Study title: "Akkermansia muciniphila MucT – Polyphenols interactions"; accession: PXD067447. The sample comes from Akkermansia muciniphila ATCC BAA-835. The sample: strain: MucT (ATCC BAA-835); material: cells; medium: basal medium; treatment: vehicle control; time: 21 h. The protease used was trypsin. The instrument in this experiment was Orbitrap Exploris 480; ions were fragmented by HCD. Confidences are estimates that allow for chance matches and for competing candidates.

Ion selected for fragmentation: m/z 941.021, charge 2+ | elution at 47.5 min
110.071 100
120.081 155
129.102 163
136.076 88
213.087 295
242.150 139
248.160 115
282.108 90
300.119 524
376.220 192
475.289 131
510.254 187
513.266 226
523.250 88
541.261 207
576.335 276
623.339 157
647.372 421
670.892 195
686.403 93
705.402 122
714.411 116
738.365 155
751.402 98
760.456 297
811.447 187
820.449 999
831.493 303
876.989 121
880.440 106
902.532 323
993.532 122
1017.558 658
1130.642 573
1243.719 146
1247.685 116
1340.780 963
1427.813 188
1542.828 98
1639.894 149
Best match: AGLPDSPILDAAIATVQTK [0.99]
Elemental formula: C83H141N21O28; Calculated monoisotopic mass: 1880.0255 Da; Matched intensity: 90%; Backbone bonds with an ion: 16 of 18; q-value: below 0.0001; Protein match: Glutamate--tRNA ligase (gltX, B2UN91); Organism: Akkermansia muciniphila
Peaks accounted for: y1-H2O at 129.102; internal PD at 213.087; b3 at 242.150; y2 at 248.160; internal PDS-H2O at 282.108; internal PDS at 300.119; y3 at 376.220; y4 at 475.289; internal PDSPI at 510.254; a6 at 513.266; b6-H2O at 523.250; b6 at 541.261; y5 at 576.335; internal PDSPIL at 623.339; y6 at 647.372; y13++ at 670.892; y14-H2O++ at 705.402; y14++ at 714.411; b8 at 751.402; y7 at 760.456; y16-H2O++ at 811.447; y16++ at 820.449; y8 at 831.493; y17++ at 876.989; y9 at 902.532; y10 at 1017.558; y11 at 1130.642; y12 at 1243.719; y13 at 1340.780; y14 at 1427.813; y15 at 1542.828; y16 at 1639.894